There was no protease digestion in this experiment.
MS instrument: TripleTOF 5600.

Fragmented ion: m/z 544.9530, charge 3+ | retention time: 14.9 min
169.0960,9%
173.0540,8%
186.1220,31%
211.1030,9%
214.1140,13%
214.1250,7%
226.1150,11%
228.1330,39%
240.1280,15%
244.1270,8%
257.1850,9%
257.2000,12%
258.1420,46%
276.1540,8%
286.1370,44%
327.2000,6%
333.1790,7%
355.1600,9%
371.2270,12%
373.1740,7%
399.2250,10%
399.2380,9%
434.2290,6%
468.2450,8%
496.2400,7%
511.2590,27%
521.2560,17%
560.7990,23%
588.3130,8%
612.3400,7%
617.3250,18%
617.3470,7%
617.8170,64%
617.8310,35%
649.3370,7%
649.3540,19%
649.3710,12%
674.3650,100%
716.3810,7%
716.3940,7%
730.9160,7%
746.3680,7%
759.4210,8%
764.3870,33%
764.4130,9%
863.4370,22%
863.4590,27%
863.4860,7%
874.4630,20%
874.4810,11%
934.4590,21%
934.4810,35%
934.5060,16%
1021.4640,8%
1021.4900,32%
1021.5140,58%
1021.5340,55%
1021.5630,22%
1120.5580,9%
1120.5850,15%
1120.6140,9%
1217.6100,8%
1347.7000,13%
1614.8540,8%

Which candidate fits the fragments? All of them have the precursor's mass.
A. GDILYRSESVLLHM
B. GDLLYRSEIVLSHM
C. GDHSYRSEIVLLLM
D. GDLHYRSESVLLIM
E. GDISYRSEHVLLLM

A, i.e. GDILYRSESVLLHM. Ion matches (b and y): 14 for A, 9 for B, 2 for C, 5 for D and 6 for E.

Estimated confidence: almost certain
Identified fragments:
| m/z | ion |
|---|---|
| 173.0540 | b2 |
| 258.1420 | a3 |
| 286.1370 | b3 |
| 371.2270 | a4 |
| 399.2250 | b4 |
| 511.2590 | b9^2 |
| 560.7990 | b10^2 |
| 612.3400 | y5 |
| 617.3250 | b11^2 |
| 617.8170 | y10^2 |
| 674.3650 | y11^2 |
| 730.9160 | y12^2 |
| 934.4590 | b8 |
| 1021.4900 | b9 |
| 1120.5580 | b10 |
| 1217.6100 | y10-17 |
| 1347.7000 | y11 |